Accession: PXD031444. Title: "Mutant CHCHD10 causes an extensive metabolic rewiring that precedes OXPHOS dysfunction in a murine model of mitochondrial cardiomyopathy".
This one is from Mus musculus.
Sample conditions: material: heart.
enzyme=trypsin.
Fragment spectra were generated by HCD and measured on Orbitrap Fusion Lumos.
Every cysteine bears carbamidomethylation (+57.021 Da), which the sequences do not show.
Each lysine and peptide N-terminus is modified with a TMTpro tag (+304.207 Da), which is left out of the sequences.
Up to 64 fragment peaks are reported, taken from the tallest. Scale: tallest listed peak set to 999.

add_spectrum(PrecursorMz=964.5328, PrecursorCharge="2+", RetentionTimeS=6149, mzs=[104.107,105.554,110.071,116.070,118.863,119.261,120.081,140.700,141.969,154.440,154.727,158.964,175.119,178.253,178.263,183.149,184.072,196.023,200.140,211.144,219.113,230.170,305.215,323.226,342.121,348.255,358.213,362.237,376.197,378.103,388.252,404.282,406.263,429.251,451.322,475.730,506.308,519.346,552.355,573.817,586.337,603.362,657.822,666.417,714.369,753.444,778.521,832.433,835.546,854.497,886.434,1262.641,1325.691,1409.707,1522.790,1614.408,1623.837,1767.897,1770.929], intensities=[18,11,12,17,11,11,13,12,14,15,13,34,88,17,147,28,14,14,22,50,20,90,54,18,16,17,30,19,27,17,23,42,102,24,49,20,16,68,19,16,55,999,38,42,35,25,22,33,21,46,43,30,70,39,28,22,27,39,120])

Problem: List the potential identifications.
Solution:
- TIFSTLENDPLFAR (99%)

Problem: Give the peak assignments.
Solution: 120.081 is immonium F, 175.119 is y1, 183.149 is int(PL-CO), 211.144 is int(PL), 219.113 is int(FA), 305.215 is intact tag, 358.213 is int(PLF), 376.197 is y3-NH3, 406.263 is b1, 429.251 is int(PLFA), 506.308 is y4, 519.346 is b2, 586.337 is y5-NH3, 603.362 is y5, 666.417 is b3, 753.444 is b4, 832.433 is y7, 854.497 is b5, 1262.641 is y11, 1325.691 is b9, 1409.707 is y12, 1522.790 is y13

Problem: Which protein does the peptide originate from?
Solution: Peroxisomal acyl-coenzyme A oxidase 3 (Acox3, Q9EPL9), residues 50 to 63.

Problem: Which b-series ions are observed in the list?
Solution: b1, b2, b3, b4, b5 and b9.

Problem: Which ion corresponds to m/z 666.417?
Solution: The signal at m/z 666.417 is annotated b3: the first 3 residues (TIF), charge 1+.

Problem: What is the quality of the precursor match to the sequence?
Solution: We calculate m/z 964.5261, so the error is +7.0 ppm.